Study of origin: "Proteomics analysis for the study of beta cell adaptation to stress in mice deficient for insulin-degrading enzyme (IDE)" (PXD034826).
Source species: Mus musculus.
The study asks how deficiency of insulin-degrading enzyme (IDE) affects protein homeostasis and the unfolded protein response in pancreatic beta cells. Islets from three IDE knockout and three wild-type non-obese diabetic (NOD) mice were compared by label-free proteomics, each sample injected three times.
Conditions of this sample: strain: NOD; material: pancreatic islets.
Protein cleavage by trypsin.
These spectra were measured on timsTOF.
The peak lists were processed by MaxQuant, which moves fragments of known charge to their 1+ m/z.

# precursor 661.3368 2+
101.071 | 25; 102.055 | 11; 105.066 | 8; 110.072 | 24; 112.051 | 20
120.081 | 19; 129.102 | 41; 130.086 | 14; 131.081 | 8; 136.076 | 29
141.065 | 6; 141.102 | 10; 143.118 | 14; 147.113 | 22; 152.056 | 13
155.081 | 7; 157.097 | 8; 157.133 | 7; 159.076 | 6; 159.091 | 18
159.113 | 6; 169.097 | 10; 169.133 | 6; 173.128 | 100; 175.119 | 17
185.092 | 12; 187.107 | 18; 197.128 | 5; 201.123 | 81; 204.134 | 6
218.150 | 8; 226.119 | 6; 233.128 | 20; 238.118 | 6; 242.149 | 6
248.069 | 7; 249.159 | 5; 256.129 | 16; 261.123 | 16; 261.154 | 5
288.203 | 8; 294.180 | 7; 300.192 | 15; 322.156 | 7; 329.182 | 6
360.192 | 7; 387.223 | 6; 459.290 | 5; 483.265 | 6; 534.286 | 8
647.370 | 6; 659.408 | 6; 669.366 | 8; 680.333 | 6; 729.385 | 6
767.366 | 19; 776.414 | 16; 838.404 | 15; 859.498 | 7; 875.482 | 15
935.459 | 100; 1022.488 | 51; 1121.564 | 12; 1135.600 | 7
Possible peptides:
1. ADPYVEITGTAGK 0.99
Modifications: none; Monoisotopic mass: 1320.6561 Da; Precursor error: +2.2 ppm; Backbone bonds with an ion: 7 of 12; Protein's organism: Mus musculus; Precursor neutral mass: 1320.659 Da; Order taken from the database: A1-D2, P3-Y4, T8-A11
Peak labels:
101.071 | 25 <?>; 102.055 | 11 <immonium E>; 105.066 | 8 <?>; 110.072 | 24 <?>; 112.051 | 20 <?>
120.081 | 19 <?>; 129.102 | 41 <y1-H2O>; 130.086 | 14 <y1-NH3>; 131.081 | 8 <?>; 136.076 | 29 <immonium Y>
141.065 | 6 <?>; 141.102 | 10 <?>; 143.118 | 14 <?>; 147.113 | 22 <y1>; 152.056 | 13 <?>
155.081 | 7 <?>; 157.097 | 8 <?>; 157.133 | 7 <?>; 159.076 | 6 <a2>; 159.091 | 18 <?>
159.113 | 6 <?>; 169.097 | 10 <?>; 169.133 | 6 <?>; 173.128 | 100 <?>; 175.119 | 17 <?>
185.092 | 12 <?>; 187.107 | 18 <y2-NH3>; 197.128 | 5 <?>; 201.123 | 81 <?>; 204.134 | 6 <y2>
218.150 | 8 <?>; 226.119 | 6 <?>; 233.128 | 20 <?>; 238.118 | 6 <?>; 242.149 | 6 <?>
248.069 | 7 <?>; 249.159 | 5 <?>; 256.129 | 16 <a3>; 261.123 | 16 <?>; 261.154 | 5 <?>
288.203 | 8 <?>; 294.180 | 7 <?>; 300.192 | 15 <?>; 322.156 | 7 <?>; 329.182 | 6 <?>
360.192 | 7 <?>; 387.223 | 6 <?>; 459.290 | 5 <?>; 483.265 | 6 <?>; 534.286 | 8 <y6>
647.370 | 6 <y7>; 659.408 | 6 <?>; 669.366 | 8 <?>; 680.333 | 6 <?>; 729.385 | 6 <?>
767.366 | 19 <?>; 776.414 | 16 <y8>; 838.404 | 15 <?>; 859.498 | 7 <?>; 875.482 | 15 <y9>
935.459 | 100 <?>; 1022.488 | 51 <?>; 1121.564 | 12 <?>; 1135.600 | 7 <y11>